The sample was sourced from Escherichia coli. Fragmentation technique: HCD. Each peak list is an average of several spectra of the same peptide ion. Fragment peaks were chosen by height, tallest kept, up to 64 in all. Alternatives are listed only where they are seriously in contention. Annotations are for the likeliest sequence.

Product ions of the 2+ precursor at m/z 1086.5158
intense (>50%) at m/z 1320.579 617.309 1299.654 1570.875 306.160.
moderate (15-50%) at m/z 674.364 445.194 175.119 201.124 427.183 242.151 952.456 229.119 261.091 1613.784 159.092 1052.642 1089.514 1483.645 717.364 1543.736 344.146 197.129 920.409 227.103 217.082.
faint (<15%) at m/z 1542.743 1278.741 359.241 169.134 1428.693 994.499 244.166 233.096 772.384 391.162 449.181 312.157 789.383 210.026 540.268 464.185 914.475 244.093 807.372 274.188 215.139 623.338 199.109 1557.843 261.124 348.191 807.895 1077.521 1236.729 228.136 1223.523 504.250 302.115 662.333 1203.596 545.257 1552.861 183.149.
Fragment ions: 1299.65 y10, 674.36 y5, 445.19 b4, 175.12 y1, 201.12 a2, 427.18 b4-H2O, 952.46 y7, 229.12 b2, 159.09 Imm-W, 1089.51 y8, 1543.74 y12, 344.15 b3, 359.24 y3, 1428.69 y11, 540.27 b5-H2O, 1077.52 precursor-H2O++
Assignment: DLDTIAN(deam)EPLHYDWEALR
Posterior probability: 99%
Not ruled out: none in contention
Modified residues: deamidation on N7; Chemical formula: C97H142N24O33; Intensity explained: 33%; Cleavages seen: 11 of 17; Residues whose order the peaks leave open: D1-L2, I5-A6, P9-L10, Y12-D13, W14-E15, A16-L17